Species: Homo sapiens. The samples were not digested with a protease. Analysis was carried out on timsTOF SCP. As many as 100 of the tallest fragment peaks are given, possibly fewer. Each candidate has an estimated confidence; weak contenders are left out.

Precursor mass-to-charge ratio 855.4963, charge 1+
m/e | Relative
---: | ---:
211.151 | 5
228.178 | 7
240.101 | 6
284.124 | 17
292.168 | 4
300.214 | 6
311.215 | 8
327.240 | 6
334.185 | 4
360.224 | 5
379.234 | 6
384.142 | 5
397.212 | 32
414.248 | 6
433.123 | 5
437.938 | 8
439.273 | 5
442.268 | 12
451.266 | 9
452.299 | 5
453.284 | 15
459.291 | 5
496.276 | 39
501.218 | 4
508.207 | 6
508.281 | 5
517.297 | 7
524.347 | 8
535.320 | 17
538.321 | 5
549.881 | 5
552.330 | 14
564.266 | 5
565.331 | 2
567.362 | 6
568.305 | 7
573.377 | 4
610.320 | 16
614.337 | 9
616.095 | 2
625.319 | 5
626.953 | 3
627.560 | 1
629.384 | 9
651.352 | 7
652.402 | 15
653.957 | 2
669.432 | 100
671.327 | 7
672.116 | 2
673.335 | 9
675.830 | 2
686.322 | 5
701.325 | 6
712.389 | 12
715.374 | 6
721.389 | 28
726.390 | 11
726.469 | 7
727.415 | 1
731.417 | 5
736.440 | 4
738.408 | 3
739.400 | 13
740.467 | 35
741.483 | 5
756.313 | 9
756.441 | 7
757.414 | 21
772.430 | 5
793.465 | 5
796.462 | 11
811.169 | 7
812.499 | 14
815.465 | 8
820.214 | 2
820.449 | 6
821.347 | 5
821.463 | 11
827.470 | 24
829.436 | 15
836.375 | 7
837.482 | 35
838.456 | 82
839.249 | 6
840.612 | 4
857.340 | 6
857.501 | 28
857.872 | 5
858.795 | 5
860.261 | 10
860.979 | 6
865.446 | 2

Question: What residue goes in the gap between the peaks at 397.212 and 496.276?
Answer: The observed gap, 99.064, agrees with the residue mass of valine (V), 99.068.

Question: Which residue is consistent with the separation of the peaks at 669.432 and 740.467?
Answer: The residue matching the gap of 71.035 is alanine (A), residue mass 71.037.

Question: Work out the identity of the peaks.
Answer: y3 = 360.224 | y4 = 459.291 | y6 = 669.432 | y7 = 740.467 | b3 = 284.124 | b4 = 397.212 | b5 = 496.276 | b6 = 610.320 | b7 = 738.408 | y4-NH3 = 442.268 | y6-NH3 = 652.402 | b7-NH3 = 721.389 | parent-H2O = 837.482 | y7+i = 741.483

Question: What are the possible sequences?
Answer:
1. DAPIVNKV, probability 0.99

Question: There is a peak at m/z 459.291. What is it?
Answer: Identity of m/z 459.291: y4 - the last 4 residues (VNKV), charge 1+.

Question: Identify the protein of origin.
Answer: Fibronectin (FN1, P02751), residues 1163 to 1170.

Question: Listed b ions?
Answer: b3, b4, b5, b6 and b7.

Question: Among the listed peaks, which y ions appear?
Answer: y3, y4, y6 and y7.